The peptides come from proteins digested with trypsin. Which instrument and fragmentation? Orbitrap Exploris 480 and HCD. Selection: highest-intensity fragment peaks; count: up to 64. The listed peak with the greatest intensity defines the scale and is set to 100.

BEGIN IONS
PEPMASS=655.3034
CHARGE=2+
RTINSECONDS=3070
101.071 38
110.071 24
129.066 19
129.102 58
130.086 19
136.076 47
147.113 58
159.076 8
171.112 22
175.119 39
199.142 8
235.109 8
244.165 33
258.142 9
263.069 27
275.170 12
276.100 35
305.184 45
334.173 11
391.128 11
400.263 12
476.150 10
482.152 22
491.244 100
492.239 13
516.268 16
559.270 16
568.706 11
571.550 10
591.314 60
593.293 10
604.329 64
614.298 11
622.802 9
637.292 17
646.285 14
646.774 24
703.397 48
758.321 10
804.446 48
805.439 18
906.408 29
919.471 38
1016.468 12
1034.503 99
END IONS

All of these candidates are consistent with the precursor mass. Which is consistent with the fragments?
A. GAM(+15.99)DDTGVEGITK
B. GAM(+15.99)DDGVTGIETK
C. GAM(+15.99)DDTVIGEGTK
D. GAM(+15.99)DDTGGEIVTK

Candidate C: GAM(+15.99)DDTVIGEGTK. Counting the matched b and y ions gives 8 for A, 7 for B, 11 for C and 8 for D.

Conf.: secure
Annotation:
147.113  y1+
305.184  y3+
491.244  y5+
604.329  y6+
703.397  y7+
804.446  y8+
919.471  y9+
1034.503  y10+
129.066  b2+
276.100  b3+
391.128  b4+
129.102  y1-H2O+
130.086  y1-NH3+
101.071  a2+
159.076  int GT
171.112  int IG
263.069  int M(+15.99)D